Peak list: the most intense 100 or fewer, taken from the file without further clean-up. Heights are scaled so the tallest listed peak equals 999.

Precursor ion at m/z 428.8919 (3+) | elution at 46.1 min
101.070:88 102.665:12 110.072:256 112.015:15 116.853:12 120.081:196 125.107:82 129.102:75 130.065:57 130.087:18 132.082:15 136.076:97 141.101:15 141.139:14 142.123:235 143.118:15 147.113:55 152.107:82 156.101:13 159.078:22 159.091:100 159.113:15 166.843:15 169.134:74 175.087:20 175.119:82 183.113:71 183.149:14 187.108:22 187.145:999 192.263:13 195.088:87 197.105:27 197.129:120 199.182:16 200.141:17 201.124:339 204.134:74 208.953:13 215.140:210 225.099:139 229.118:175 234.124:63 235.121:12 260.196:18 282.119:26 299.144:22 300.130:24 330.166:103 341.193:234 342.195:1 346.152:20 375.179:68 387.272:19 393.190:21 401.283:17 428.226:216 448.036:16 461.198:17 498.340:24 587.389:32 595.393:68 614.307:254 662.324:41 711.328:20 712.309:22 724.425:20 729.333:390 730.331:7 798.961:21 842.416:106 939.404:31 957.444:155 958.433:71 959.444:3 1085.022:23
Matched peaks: 110.072 is imm. H, 129.102 is y1-H2O, 130.087 is y1-NH3, 147.113 is y1, 159.091 is imm. W, 187.108 is y2-NH3, 187.145 is a2, 195.088 is internal HG, 197.105 is internal SH-CO, 197.129 is b2-H2O, 201.124 is internal ID-CO, 204.134 is y2, 215.140 is b2, 225.099 is internal SH, 229.118 is internal ID, 282.119 is internal SHG, 299.144 is y5-NH3++, 330.166 is internal TID, 341.193 is y3, 342.195 is y3 isotope, 614.307 is y5, 711.328 is y6-H2O, 712.309 is y6-NH3, 729.333 is y6, 730.331 is y6 isotope, 842.416 is y7, 957.444 is y8
Proposed peptide: LTIDLN[Deamidated]WSHGK, 99%
Modified residues: deamidation on N6
Monoisotopic mass: 1283.6510 Da
Precursor mass error: +2.2 ppm
Matched intensity: 65%
Measured neutral mass: 1283.654 Da
Order not shown by the fragments: L1-T2, W7-S8

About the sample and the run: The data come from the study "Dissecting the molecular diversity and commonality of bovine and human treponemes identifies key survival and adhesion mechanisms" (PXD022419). Recorded for this sample: organism: Treponema pedis; material: cell pellet. Cleaved with trypsin. Spectrometer: Q Exactive.